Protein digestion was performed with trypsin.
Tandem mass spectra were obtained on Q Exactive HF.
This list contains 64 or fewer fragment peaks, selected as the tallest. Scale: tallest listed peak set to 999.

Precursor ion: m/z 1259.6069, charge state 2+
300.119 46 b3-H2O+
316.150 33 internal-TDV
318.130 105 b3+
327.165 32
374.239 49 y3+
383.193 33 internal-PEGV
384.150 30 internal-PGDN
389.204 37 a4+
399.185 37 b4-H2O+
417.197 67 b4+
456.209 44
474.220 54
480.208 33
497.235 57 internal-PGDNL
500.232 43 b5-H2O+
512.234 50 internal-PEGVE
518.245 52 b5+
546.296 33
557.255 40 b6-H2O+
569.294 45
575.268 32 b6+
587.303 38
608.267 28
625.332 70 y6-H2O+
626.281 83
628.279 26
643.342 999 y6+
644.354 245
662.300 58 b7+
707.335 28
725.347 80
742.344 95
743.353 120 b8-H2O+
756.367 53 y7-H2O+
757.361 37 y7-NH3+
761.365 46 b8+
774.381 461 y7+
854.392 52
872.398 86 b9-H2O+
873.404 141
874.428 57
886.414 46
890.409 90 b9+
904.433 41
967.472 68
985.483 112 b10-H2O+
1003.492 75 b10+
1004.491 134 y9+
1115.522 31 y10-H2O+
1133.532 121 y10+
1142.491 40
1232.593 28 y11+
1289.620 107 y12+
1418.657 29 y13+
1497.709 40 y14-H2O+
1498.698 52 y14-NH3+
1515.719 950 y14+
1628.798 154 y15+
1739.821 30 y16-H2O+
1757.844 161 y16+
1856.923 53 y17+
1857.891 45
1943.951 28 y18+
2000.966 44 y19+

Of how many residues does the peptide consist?
24 residues.

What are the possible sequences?
  TTDVTGSVELPEGVEMVMPGDNLK: confident

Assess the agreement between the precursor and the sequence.
The m/z calculates to 1259.6062, so the error is +0.6 ppm.

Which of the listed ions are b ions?
b3, b4, b5, b6, b7, b8, b9 and b10.